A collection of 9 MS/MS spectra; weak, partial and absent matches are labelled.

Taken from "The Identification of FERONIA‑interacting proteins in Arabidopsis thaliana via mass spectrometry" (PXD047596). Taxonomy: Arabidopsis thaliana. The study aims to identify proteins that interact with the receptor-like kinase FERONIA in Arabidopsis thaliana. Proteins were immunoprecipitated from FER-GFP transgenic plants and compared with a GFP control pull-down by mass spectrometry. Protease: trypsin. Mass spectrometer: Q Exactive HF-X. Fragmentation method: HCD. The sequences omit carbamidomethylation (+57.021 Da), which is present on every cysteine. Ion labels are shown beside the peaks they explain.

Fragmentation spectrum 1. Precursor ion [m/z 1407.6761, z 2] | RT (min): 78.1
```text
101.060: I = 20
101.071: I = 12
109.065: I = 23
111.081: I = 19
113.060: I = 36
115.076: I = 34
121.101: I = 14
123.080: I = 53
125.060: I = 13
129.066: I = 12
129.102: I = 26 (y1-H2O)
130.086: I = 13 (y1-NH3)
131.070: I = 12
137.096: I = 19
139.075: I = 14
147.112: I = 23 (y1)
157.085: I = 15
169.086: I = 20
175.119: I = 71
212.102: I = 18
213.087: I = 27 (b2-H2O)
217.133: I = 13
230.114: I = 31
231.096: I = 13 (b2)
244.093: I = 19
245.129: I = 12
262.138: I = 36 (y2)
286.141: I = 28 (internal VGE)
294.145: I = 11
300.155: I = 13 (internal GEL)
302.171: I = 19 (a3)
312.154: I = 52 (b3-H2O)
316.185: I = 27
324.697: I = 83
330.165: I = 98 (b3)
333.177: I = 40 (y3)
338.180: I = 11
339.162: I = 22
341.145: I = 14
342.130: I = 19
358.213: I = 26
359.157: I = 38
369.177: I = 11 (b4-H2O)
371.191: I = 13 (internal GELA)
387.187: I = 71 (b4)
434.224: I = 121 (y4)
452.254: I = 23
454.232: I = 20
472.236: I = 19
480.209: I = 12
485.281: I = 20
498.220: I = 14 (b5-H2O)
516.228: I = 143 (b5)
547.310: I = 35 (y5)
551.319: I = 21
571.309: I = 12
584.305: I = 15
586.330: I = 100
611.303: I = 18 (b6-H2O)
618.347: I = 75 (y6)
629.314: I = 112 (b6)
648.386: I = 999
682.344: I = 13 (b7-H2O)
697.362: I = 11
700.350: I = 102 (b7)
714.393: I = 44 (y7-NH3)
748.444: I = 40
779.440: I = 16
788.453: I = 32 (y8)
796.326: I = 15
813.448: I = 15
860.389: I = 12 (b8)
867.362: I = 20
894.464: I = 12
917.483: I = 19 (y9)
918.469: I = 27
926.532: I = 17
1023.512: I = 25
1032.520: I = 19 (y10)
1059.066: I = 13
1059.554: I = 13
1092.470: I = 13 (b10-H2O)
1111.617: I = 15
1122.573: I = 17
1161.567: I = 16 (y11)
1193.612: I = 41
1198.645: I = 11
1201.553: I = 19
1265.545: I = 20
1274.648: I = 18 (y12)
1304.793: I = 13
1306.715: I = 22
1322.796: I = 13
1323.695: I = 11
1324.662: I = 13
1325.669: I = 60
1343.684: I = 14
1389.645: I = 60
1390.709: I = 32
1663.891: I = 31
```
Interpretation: (+42.01)-STVGELACSYAVM(+15.99)ILEDEGIAITADK
Posterior probability: 99%

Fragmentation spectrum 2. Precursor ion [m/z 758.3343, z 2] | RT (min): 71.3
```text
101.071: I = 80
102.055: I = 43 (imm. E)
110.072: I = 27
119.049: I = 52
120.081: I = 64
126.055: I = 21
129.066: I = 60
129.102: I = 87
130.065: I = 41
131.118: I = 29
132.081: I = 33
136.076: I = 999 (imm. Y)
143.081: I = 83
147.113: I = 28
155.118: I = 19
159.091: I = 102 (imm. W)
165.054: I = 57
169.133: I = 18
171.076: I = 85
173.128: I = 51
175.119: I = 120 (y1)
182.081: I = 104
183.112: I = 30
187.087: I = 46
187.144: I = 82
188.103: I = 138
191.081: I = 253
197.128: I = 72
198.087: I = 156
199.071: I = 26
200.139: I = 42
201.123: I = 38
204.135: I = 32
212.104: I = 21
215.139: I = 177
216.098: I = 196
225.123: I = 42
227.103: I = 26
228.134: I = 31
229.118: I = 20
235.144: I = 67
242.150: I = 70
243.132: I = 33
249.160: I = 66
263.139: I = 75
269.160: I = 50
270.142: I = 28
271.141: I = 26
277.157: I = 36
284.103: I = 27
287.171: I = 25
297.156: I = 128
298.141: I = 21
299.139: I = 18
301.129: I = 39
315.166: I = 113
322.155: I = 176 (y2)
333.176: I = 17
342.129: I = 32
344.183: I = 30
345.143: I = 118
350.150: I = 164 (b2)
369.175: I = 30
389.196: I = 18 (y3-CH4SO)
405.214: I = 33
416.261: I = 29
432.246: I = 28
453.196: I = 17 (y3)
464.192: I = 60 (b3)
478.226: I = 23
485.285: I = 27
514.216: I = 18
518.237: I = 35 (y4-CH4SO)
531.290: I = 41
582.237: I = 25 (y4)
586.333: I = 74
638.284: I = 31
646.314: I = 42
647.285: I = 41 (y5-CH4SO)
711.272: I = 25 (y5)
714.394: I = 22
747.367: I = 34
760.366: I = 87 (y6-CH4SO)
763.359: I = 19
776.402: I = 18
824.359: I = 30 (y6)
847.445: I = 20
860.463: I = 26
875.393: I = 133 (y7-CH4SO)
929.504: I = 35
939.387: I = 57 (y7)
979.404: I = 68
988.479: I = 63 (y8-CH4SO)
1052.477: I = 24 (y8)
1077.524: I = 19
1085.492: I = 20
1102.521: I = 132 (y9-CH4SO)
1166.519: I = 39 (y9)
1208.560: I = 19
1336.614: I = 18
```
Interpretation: YWNIDLEEMM(+15.99)R
Posterior probability: 90%
Other contenders: YWNIDLEEM(+15.99)MR (10%)

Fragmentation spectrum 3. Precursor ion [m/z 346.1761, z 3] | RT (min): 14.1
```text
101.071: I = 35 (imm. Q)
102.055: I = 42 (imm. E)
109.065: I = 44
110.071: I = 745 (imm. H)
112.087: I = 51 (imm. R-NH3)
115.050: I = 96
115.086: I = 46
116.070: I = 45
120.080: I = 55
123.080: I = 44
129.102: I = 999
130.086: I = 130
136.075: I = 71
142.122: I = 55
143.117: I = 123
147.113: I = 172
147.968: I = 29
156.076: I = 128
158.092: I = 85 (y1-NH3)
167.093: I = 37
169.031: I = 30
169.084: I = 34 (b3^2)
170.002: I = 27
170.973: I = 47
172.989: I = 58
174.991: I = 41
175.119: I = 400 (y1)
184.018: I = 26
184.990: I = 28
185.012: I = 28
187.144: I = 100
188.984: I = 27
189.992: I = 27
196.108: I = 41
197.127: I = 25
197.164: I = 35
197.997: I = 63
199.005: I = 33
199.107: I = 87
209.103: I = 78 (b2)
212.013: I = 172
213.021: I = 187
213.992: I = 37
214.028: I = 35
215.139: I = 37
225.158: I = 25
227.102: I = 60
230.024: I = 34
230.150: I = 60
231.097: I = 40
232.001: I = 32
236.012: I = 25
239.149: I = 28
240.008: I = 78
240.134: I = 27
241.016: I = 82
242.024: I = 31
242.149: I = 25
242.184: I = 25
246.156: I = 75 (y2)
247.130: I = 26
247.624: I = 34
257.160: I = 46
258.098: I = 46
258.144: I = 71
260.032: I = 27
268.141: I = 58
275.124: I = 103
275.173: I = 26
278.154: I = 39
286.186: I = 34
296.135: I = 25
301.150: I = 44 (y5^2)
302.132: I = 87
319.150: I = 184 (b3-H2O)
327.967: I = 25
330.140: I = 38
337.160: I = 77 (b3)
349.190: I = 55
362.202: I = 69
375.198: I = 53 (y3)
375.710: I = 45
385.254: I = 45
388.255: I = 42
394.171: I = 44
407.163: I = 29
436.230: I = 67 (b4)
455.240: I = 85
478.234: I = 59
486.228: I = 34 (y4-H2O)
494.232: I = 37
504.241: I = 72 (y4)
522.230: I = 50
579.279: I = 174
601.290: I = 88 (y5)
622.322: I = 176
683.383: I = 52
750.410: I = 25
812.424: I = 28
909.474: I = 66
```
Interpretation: HAQVPEEAR
Posterior probability: 99%

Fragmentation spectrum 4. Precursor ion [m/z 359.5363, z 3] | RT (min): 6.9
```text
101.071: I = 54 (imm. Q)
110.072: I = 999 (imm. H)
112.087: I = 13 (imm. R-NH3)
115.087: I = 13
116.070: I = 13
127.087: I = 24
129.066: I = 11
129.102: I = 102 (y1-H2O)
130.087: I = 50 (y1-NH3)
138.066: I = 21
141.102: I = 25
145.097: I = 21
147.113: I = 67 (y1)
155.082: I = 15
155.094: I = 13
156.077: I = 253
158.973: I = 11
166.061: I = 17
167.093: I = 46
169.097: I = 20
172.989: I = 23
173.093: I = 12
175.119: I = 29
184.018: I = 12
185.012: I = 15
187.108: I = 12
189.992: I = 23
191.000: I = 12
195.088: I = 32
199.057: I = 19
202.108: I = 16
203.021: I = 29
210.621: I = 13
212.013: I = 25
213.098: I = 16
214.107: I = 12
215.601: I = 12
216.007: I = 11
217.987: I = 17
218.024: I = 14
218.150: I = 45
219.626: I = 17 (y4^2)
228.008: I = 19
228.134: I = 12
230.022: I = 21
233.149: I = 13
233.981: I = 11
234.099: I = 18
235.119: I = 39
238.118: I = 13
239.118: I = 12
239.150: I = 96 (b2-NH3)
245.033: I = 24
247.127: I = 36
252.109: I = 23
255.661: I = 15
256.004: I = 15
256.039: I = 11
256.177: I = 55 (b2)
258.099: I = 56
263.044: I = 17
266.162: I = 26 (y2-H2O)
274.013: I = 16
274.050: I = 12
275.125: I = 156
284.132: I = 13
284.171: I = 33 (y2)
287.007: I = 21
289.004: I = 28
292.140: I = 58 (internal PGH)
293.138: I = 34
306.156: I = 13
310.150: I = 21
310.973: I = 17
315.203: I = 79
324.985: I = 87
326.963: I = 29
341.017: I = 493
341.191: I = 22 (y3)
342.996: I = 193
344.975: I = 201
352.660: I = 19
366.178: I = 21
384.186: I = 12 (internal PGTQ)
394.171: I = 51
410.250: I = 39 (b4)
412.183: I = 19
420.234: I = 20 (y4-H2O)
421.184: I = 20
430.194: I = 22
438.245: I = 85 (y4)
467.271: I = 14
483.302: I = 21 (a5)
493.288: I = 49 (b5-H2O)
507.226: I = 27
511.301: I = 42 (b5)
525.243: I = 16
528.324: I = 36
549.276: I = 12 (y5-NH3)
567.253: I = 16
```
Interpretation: VRPGTQPGHK
Posterior probability: 99%

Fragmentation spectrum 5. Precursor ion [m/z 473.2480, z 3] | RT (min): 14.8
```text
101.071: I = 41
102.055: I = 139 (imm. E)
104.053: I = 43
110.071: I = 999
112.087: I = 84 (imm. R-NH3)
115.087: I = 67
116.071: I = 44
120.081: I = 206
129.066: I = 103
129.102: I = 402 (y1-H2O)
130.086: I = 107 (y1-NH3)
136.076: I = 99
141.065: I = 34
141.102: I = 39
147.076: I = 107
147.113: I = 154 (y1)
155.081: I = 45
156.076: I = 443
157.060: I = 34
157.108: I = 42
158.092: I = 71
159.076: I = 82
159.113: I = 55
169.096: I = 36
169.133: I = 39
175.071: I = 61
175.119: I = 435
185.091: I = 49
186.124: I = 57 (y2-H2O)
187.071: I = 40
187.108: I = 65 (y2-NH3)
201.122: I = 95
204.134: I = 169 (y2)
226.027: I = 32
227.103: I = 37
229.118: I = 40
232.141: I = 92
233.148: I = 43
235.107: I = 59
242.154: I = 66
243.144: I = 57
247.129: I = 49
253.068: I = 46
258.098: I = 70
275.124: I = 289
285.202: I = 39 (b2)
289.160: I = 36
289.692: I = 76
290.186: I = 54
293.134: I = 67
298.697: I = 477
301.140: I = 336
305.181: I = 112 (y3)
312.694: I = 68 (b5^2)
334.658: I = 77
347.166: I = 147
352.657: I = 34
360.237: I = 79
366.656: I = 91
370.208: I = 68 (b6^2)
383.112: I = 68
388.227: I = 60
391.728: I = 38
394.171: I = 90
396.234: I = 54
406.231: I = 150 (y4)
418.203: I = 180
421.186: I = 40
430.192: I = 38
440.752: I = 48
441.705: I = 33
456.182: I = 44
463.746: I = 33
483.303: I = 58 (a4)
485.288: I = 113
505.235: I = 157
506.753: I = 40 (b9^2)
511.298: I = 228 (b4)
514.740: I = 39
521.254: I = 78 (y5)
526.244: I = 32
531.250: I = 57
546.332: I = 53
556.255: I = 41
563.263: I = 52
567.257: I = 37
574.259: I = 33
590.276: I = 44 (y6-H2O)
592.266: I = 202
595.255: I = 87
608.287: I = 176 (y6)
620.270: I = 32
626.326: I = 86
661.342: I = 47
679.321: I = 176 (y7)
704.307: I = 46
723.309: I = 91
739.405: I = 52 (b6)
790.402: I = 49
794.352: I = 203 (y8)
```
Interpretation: RKPEIDASDTTGK
Posterior probability: 99%

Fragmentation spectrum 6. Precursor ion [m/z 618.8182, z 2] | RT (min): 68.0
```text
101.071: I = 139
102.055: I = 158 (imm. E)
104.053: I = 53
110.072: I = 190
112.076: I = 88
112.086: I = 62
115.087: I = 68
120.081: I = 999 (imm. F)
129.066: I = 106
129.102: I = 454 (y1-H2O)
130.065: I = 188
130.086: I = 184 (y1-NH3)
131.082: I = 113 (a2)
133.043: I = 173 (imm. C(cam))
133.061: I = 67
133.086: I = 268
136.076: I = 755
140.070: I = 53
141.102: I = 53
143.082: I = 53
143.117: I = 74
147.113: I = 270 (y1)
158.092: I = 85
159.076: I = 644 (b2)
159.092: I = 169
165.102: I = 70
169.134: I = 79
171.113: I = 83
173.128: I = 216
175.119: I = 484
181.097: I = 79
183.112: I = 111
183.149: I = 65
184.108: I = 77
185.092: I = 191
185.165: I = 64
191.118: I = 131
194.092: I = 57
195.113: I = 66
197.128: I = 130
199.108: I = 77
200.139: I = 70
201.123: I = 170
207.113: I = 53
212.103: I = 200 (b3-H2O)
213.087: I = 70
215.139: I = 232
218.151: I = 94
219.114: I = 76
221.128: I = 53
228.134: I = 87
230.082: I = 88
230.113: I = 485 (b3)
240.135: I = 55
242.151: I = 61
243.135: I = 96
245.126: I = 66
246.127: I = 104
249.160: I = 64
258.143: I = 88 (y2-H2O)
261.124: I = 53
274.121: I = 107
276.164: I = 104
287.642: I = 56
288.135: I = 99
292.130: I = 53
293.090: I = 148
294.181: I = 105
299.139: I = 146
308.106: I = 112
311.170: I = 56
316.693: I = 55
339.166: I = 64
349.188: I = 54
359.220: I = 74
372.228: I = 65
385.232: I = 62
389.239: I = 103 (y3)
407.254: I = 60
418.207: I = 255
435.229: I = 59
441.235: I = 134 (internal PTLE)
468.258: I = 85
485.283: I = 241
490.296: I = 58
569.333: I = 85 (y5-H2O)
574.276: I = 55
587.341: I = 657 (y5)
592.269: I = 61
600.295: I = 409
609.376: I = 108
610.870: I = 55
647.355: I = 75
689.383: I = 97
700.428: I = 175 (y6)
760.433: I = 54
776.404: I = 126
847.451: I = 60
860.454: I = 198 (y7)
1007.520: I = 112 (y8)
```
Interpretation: TGAFCIPTLEK
Posterior probability: 99%

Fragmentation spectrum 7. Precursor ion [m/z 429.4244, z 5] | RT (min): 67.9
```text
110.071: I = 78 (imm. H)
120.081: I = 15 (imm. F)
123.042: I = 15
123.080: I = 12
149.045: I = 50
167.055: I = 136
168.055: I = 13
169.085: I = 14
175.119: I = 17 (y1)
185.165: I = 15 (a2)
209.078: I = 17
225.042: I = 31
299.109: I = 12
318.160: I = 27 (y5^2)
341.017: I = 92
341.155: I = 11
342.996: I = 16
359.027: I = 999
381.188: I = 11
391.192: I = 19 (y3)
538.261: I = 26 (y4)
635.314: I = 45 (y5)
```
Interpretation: LVDVHEVHDLTHLPFSER
Posterior probability: 60%

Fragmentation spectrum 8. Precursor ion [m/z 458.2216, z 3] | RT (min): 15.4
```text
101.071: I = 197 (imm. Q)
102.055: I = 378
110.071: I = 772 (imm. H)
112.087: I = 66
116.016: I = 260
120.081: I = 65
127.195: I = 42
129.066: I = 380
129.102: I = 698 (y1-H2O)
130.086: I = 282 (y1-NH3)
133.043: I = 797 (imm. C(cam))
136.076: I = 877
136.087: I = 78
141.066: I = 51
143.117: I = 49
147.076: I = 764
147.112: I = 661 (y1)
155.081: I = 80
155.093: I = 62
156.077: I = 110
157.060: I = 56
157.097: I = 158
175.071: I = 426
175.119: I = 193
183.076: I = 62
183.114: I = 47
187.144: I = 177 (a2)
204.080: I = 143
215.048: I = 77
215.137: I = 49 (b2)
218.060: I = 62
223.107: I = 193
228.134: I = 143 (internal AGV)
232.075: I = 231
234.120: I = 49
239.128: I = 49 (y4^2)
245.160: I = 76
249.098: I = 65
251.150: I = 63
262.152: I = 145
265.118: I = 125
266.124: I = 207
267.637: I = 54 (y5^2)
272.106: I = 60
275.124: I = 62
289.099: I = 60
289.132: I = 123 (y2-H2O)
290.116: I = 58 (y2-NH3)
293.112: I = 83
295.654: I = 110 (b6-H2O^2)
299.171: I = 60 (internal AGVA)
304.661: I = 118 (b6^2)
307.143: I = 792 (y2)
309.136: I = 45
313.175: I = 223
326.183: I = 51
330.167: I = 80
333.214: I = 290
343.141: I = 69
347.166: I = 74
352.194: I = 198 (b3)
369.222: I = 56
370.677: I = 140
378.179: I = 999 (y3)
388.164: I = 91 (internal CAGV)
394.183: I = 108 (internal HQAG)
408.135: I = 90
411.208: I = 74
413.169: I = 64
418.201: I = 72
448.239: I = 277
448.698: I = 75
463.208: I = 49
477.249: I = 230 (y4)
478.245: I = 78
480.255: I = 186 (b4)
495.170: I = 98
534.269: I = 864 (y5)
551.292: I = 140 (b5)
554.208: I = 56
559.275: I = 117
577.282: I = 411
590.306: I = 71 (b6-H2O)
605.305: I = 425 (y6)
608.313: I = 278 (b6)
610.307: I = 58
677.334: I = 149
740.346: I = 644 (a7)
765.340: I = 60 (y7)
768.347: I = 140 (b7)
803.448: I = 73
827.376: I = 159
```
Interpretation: TLHQAGCAGVACK
Posterior probability: 99%

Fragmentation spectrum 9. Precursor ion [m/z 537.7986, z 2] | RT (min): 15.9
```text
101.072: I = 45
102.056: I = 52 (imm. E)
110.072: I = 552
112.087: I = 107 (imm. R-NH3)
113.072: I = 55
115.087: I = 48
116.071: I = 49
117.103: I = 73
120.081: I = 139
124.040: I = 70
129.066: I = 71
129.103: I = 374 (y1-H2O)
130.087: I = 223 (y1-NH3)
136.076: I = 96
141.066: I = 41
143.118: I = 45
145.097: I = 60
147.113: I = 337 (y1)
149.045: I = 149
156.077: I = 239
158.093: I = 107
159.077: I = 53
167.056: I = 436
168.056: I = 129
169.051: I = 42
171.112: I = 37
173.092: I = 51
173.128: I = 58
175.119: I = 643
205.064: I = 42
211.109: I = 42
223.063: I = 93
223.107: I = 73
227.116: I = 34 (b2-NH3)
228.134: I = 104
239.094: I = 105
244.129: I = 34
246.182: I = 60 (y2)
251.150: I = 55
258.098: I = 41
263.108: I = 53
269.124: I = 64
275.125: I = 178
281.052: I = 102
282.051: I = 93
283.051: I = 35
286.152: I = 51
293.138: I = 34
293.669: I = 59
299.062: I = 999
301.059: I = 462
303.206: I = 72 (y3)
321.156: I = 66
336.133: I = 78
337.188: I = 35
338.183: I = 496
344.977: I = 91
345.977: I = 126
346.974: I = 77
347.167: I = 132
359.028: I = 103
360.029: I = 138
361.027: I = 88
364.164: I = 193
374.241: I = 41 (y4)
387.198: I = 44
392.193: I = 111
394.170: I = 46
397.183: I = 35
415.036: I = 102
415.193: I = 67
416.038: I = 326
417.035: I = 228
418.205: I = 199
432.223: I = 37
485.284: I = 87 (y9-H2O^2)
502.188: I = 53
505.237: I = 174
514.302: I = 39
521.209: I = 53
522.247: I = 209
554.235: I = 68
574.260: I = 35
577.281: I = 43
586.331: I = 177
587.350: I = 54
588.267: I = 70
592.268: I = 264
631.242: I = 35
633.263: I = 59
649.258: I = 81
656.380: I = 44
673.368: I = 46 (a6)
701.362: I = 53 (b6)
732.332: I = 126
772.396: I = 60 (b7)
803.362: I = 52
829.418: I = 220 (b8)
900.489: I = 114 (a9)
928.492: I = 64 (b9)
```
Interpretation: SRTENIAGVK
Posterior probability: 90%